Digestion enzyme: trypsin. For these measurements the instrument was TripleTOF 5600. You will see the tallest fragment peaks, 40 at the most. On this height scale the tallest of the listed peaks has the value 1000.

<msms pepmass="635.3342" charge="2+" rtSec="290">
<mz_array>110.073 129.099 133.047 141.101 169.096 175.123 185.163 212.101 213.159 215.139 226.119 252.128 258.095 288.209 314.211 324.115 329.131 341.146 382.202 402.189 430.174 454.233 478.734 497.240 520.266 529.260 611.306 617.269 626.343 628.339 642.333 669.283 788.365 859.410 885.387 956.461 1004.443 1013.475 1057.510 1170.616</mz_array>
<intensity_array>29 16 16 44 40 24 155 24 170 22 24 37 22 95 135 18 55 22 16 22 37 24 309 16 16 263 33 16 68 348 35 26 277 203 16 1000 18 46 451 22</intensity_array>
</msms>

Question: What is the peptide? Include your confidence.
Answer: VITPAC[Carbamidomethyl]PNELR
Estimated confidence: 99%

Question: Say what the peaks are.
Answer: 141.101 = int. PA-CO, 169.096 = int. PA, 185.163 = a2, 212.101 = int. PN, 213.159 = b2, 215.139 = int. IT, 314.211 = b3, 341.146 = int. PNE, 430.174 = int. TPAC[Carbamidomethyl], 454.233 = int. PNEL, 478.734 = y8(2+), 529.260 = y9(2+), 611.306 = y5-NH3, 628.339 = y5, 642.333 = b6, 788.365 = y6, 859.410 = y7, 956.461 = y8, 1057.510 = y9

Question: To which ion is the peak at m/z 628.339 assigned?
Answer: Peak m/z 628.339 -> y5: the last 5 residues (PNELR), charge 1+.